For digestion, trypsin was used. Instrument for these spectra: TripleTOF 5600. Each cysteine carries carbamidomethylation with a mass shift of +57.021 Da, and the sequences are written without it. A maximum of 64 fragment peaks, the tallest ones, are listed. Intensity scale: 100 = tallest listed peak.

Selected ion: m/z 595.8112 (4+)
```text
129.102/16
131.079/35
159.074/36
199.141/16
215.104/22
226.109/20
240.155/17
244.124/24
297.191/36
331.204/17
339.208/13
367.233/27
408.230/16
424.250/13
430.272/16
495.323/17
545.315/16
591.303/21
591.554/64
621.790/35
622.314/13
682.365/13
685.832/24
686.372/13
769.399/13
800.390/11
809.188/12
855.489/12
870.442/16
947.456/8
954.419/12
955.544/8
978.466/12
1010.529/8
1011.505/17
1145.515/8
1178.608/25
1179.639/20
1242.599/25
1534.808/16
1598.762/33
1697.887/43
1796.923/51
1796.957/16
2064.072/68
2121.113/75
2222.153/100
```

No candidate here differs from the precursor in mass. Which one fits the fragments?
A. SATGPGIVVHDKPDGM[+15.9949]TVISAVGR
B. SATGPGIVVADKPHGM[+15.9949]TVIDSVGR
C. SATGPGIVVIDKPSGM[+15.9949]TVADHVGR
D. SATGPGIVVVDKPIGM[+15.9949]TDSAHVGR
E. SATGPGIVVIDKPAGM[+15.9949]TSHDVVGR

Final answer: E, SATGPGIVVIDKPAGM[+15.9949]TSHDVVGR. The matched b and y ions number 9 for A, 10 for B, 14 for C, 9 for D and 19 for E.

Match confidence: 0.99
Fragment matches:
2222.153,y(22)+
2121.113,y(21)+
2064.072,y(20)+
591.554,parent-NH3++++
1796.923,y(17)+
1697.887,y(16)+
159.074,b(2)+
297.191,KPA internal
131.079,a(2)+
621.790,y(12)++
1598.762,y(15)+
367.233,PGIV internal
1242.599,y(12)+
244.124,DK internal
685.832,y(13)++
215.104,DV internal
591.303,parent-H2O++++
331.204,y(3)+
545.315,y(5)+
199.141,VV internal
430.272,y(4)+
870.442,y(8)+
1534.808,y(15)-CH4SO+
682.365,y(6)+
769.399,y(7)+
955.544,y(18)++
1010.529,b(11)+
1145.515,y(11)+